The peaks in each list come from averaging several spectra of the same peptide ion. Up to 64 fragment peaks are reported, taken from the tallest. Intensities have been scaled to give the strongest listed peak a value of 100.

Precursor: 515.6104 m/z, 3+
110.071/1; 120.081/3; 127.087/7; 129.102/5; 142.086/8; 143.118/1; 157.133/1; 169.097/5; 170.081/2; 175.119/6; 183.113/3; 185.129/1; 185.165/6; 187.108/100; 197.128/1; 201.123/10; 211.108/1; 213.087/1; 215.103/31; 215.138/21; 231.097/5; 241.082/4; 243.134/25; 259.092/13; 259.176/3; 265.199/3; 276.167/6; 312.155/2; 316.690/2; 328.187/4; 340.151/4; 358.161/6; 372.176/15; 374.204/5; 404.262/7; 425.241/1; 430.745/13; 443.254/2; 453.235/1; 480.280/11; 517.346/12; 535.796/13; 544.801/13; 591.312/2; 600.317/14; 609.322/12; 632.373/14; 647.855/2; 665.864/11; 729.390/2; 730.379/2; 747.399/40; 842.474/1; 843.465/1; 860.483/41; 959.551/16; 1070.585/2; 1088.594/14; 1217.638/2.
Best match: DVLEEVIDDLKTR, probability 0.99
Elemental formula: C66H113N17O25
Theoretical neutral mass: 1543.8094 Da
Matched intensity: 87%
Species: Escherichia coli
Order not shown by the fragments: D1-V2
Fragment assignments:
175.12 → y1
187.11 → a2
215.10 → b2
215.14 → int(LE-CO)
231.10 → int(EE-CO)
241.08 → int(EE-H2O)
243.13 → int(LE)
259.09 → int(EE)
259.18 → y4++
276.17 → y2
316.69 → y5++
328.19 → b3
340.15 → int(EEV-H2O)
358.16 → int(EEV)
372.18 → int(LEE)
374.20 → y6++
404.26 → y3
430.75 → y7++
480.28 → y8++
517.35 → y4
535.80 → y9-H2O++
544.80 → y9++
600.32 → y10-H2O++
609.32 → y10++
632.37 → y5
665.86 → y11++
729.39 → y6-H2O
730.38 → y6-NH3
747.40 → y6
842.47 → y7-H2O
843.47 → y7-NH3
860.48 → y7
959.55 → y8
1070.59 → y9-H2O
1088.59 → y9
1217.64 → y10

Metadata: The biological source of the sample is Escherichia coli. Precursors were fragmented using HCD.